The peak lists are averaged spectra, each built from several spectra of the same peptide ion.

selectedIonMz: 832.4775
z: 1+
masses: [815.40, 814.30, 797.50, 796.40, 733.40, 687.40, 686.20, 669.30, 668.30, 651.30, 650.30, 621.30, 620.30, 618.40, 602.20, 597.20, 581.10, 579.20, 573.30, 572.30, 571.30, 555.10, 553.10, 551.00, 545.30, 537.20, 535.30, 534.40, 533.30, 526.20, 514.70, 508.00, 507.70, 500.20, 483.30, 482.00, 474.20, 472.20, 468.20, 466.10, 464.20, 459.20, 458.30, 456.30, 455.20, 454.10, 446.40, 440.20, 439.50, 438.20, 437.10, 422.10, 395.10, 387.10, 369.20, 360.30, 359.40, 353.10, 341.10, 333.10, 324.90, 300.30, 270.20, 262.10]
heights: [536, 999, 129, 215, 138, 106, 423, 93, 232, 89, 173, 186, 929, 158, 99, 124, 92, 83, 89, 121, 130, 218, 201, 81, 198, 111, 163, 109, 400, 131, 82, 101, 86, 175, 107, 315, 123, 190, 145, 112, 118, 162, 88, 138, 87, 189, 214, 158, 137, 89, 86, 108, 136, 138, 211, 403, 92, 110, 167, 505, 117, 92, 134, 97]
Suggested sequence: VLSSIADK
Conf.: very high
Mods: none
Formula: C36H65N9O13
Theoretical neutral mass: 831.4702 Da
Intensity explained: 40%
Bonds covered: 7 of 7
From protein: Pantothenate synthetase (panC, P31663)
Protein positions: 207-214
Organism: Escherichia coli
Assignments: 262.10 [y2 +DK] | 333.10 [y3 +A] | 533.30 [y5 +SI] | 620.30 [y6 +S] | 733.40 [y7 +L] | 387.10 [b4] | 500.20 [b5 +I] | 571.30 [b6 +A] | 686.20 [b7 +D] | 369.20 [b4-H2O] | 668.30 [b7-H2O] | 814.30 [precursor-H2O] | 534.40 [y5 M+1] | 621.30 [y6 M+1] | 669.30 [b7-H2O M+1]

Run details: The sample originates from Escherichia coli. Ions fragmented via CID. Fragment masses are of low resolution, good to about 0.5 m/z.